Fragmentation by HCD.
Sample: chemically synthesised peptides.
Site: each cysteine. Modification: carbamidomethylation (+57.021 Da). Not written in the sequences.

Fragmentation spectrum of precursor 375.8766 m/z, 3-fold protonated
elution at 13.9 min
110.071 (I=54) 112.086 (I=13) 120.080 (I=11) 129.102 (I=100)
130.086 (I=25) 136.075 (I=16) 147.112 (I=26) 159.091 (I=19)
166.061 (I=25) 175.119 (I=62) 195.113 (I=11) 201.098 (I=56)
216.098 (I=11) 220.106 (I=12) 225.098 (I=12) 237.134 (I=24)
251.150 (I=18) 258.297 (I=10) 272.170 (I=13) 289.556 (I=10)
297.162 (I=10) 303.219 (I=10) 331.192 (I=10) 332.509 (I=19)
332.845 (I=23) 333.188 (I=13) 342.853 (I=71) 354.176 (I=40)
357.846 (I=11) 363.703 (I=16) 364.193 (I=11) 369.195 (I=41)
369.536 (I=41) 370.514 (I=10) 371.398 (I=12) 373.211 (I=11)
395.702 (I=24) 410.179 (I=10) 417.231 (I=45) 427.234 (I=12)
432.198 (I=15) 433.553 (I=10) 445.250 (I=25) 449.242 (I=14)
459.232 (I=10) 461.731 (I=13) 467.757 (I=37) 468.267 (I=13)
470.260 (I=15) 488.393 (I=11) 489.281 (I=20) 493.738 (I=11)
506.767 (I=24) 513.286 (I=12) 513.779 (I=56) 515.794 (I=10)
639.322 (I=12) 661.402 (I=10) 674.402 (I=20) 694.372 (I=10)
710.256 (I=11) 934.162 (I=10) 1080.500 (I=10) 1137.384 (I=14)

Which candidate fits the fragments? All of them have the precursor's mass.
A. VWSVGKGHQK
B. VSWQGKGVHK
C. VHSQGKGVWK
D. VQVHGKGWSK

Candidate C. The matched b and y ions number 2 for A, 3 for B, 8 for C and 2 for D.

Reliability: 0.99
Peak assignments:
mz,ion
110.071,immonium H
129.102,y1-H2O
130.086,y1-NH3
147.112,y1
159.091,immonium W
237.134,b2
333.188,y2
342.853,y9^3+
410.179,HSQG internal
445.250,y8^2+
489.281,y4
513.779,y9^2+
674.402,y6
694.372,b7